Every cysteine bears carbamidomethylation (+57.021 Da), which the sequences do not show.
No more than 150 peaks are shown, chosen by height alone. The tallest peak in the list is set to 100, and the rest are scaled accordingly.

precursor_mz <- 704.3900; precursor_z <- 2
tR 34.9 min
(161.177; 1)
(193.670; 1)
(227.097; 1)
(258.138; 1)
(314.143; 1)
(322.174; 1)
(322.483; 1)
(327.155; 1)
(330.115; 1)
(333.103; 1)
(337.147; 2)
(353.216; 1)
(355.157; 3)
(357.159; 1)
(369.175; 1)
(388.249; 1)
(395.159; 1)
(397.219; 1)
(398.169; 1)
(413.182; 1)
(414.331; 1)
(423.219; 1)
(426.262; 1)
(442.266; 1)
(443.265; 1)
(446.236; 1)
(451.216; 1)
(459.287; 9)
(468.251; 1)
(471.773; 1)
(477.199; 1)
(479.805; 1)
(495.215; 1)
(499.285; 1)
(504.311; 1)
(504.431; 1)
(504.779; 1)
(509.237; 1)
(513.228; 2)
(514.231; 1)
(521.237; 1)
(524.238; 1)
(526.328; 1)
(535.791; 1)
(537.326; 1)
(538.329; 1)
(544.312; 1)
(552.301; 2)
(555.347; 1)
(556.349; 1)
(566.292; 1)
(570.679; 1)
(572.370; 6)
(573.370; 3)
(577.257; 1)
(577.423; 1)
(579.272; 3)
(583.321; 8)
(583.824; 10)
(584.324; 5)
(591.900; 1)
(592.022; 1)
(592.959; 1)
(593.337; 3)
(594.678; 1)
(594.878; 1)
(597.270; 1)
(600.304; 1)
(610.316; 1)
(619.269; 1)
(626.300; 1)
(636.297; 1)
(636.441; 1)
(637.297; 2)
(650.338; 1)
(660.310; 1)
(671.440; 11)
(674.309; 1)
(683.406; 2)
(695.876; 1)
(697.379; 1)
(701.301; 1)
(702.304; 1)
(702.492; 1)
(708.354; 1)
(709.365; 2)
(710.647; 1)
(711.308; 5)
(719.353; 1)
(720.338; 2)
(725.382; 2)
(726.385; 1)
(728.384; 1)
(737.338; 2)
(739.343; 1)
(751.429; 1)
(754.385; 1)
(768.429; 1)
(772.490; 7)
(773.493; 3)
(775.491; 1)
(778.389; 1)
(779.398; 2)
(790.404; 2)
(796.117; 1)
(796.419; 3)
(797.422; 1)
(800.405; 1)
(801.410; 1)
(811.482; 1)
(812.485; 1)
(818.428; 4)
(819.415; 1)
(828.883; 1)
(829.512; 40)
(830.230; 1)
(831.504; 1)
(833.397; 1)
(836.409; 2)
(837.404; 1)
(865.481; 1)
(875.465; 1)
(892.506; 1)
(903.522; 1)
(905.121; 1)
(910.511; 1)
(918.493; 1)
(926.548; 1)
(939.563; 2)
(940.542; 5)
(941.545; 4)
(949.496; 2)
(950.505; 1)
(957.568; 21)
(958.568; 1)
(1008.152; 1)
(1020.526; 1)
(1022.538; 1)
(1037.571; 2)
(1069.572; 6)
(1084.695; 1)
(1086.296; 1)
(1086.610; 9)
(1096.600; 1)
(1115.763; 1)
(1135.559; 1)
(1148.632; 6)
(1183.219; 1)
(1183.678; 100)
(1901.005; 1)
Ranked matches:
1) [-17.0265]-QLPEQGTVLALQK [99%]
Formula: C63H106N16O20
Share of listed intensity explained: 73%
Bond coverage: 9 of 12
From protein: Protein phosphatase PP2A regulatory subunit A (PDIGIT_LOCUS5966, A0A9W4UAX8)
Location: 550-562
Species: Periconia digitata
Matched peaks: 258.138 is y2-NH3 | 322.174 is b3 | 337.147 is internal PEQ-H2O | 355.157 is internal PEQ | 388.249 is y3 | 423.219 is a4 | 442.266 is y4-NH3 | 443.265 is y4-NH3 isotope | 451.216 is b4 | 459.287 is y4 | 513.228 is internal PEQGT | 555.347 is y5-NH3 | 572.370 is y5 | 573.370 is y5 isotope | 579.272 is b5 | 583.321 is y11-H2O++ | 583.824 is y11-NH3++ | 584.324 is y11-NH3++ isotope | 619.269 is b6-NH3 | 636.297 is b6 | 671.440 is y6 | 695.876 is p-NH3++ | 737.338 is b7 | 772.490 is y7 | 773.493 is y7 isotope | 811.482 is y8-H2O | 812.485 is y8-H2O isotope | 829.512 is y8 | 836.409 is b8 | 939.563 is y9-H2O | 940.542 is y9-NH3 | 941.545 is y9-NH3 isotope | 949.496 is b9 | 950.505 is b9 isotope | 957.568 is y9 | 958.568 is y9 isotope | 1020.526 is b10 | 1069.572 is y10-NH3 | 1086.610 is y10 | 1183.678 is y11

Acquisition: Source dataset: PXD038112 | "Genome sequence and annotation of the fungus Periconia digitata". Species of origin: Periconia digitata. Sample conditions: strain: Y3 (CNCM I-4278); material: mycelium. Protein digestion was performed with trypsin. Mass spectrometer used: timsTOF Pro.